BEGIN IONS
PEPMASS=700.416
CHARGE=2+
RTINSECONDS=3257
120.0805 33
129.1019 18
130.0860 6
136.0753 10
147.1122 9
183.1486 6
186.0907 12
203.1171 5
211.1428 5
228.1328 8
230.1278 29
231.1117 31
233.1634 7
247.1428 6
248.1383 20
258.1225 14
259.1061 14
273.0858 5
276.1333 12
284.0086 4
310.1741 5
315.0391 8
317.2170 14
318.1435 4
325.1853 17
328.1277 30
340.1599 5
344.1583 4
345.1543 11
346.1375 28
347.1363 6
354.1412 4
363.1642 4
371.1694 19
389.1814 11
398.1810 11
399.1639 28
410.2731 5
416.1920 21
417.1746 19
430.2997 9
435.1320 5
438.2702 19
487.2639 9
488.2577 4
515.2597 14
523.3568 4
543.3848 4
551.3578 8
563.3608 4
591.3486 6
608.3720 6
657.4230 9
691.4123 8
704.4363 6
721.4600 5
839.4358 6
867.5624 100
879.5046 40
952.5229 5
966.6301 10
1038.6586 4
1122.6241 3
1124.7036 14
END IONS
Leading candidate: QFSAVPLNLIGLK (very high, 99%)
Modifications: none | Intensity explained: 58% | Cleavages seen: 9 of 12 | Protein match: Phosphoserine aminotransferase (PSAT1, Q9Y617) | Residues: 82-94 | Observed mass: 1398.817 Da
Assignments: y1 147.1122; y3 317.2170; y4 430.2997; y5 543.3848; y6 657.4230; y8 867.5624; y9 966.6301; y11 1124.7036; b2 276.1333; b3 363.1642; y1-H2O 129.1019; y1-NH3 130.0860; b2-H2O 258.1225; b2-NH3 259.1061; b3-H2O 345.1543; b3-NH3 346.1375; b4-H2O 416.1920; b4-NH3 417.1746; b5-H2O 515.2597; b8-H2O 839.4358; b9-H2O 952.5229; b11-H2O 1122.6241; a2 248.1383; precursor-H2O²⁺ 691.4123; int PL-CO 183.1486; int PL 211.1428; int LN 228.1328; int PLN 325.1853; int PLNL 438.2702; int PLNLIG 608.3720; imm. F 120.0805

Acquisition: The sample comes from Homo sapiens. Precursors were fragmented using HCD.